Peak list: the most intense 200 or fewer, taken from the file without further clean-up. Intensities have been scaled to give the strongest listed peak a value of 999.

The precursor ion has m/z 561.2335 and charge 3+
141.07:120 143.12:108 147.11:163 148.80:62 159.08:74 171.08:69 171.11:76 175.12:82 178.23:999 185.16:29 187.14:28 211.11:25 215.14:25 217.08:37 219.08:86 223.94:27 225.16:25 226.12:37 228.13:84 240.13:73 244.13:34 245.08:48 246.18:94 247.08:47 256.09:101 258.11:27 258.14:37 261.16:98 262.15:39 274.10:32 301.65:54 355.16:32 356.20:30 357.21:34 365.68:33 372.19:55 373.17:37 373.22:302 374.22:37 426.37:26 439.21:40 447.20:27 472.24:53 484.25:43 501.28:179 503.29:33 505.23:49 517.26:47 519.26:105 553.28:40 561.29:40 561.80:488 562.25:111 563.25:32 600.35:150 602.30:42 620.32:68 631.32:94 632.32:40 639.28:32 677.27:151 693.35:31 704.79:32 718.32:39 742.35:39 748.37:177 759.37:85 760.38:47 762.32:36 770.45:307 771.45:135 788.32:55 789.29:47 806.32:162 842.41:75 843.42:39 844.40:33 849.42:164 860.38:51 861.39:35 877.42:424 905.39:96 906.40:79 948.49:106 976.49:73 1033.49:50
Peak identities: 147.11 y1+ +K, 261.16 y2+ +N, 505.23 y4+ +DE, 677.27 y6+ +N(deam)G, 806.32 y7+ +E, 905.39 y8+ +V, 1033.49 y9+ +K, 639.28 y11++ +DE, 704.79 y12++ +M, 762.32 y13++ +D, 159.08 b2+ +GT, 274.10 b3+ +D, 244.13 y2-NH3+, 372.19 y3-H2O+, 373.17 y3-NH3+, 788.32 y7-H2O+, 789.29 y7-NH3+, 141.07 b2-H2O+, 256.09 b3-H2O+, 357.21 EKV internal, 472.24 DEKV internal
Sequences that fit:
- GTDMDEKVEN(deam)GDENK (prob. 95%)
Modified residues: deamidation on N10
Molecular formula: C65H104N18O32S
Calculated monoisotopic mass: 1680.6785 Da
Precursor error: +0.1 ppm
Explained intensity: 20%
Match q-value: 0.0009
Neutral mass: 1680.679 Da

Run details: This one is from Arabidopsis thaliana. Co-immunoprecipitation of epitope-tagged ASF1 from young inflorescences; urea digestion with Lys-C and trypsin; C18 desalting; 140 min nano-LC gradient on an in-house ReproSil C18 column; Orbitrap Fusion/Lumos MS/MS. The sample: strain: Col-0; method: IP-MS, 140 min gradient, Orbitrap. The peptides result from digestion with trypsin. Fragmentation type: HCD.